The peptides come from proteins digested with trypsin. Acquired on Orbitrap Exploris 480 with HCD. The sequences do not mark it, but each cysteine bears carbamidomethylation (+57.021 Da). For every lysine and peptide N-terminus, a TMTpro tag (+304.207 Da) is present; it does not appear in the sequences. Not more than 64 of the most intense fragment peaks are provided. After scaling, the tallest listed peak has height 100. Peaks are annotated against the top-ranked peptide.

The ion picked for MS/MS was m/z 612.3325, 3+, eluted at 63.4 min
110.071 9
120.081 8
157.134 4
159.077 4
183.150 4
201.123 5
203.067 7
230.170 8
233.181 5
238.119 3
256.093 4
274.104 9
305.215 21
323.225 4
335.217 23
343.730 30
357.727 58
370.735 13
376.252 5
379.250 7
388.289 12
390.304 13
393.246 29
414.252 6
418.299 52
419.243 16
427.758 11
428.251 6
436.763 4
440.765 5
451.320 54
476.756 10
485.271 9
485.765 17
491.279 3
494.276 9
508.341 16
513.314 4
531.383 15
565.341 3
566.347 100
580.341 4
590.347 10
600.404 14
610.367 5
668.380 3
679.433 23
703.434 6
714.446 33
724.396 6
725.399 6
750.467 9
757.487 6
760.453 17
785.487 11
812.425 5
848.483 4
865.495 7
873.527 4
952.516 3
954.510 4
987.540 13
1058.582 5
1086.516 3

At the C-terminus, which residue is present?
That is lysine (K).

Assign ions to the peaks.
451.32: y1 +K
566.35: y2 +D
679.43: y3 +L
750.47: y4 +A
865.50: y5 +D
418.30: b1 +L
531.38: b2 +I
812.43: b4 +S(+79.97)N
600.40: b3-H3PO4
714.45: b4-H3PO4
785.49: b5-H3PO4
987.54: b7-H3PO4
1058.58: b8-H3PO4
390.30: a1
159.08: AS internal
203.07: SD internal
256.09: ASD-H2O internal
274.10: ASD internal
305.22: whole tag

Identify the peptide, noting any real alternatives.
LIS(+79.97)NASDALDK
Certainty: 99%
Not ruled out: n/a

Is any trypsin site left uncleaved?
None were missed.